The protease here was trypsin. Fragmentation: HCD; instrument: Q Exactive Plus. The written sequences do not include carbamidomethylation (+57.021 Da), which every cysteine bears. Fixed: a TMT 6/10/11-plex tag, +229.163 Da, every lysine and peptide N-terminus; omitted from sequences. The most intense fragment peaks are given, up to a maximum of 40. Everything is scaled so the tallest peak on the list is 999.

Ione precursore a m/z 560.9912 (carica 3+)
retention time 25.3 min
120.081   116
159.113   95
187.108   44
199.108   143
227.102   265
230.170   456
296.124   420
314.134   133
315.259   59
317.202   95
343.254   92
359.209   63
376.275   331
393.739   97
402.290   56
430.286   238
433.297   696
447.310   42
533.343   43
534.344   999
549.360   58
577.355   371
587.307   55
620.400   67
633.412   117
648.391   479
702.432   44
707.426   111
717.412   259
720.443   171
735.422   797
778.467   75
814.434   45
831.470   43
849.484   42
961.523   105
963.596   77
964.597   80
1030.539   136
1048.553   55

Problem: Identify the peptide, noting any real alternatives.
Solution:
#1 SIFASPESVTGK	almost certain, 99%

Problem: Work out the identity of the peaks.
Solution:
y3: 534.344
b5: 735.422
y2: 433.297
b4: 648.391
intact tag: 230.170
int SPE-H2O: 296.124
b3: 577.355
y1: 376.275
int PE: 227.102
b5-H2O: 717.412
b2: 430.286
y5: 720.443
int PE-CO: 199.108
b8-H2O: 1030.539
int SPE: 314.134
y4: 633.412
immonium F: 120.081
a5: 707.426
b7: 961.523
b1: 317.202
int SV-CO: 159.113
a4: 620.400
a3: 549.360
a2: 402.290
b8: 1048.553
int SV: 187.108
y5-H2O: 702.432
y6-H2O: 831.470
y6: 849.484

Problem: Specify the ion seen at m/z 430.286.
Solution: Identity of m/z 430.286: b2 - the first 2 residues (SI), charge 1+.

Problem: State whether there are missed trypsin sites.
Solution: None present.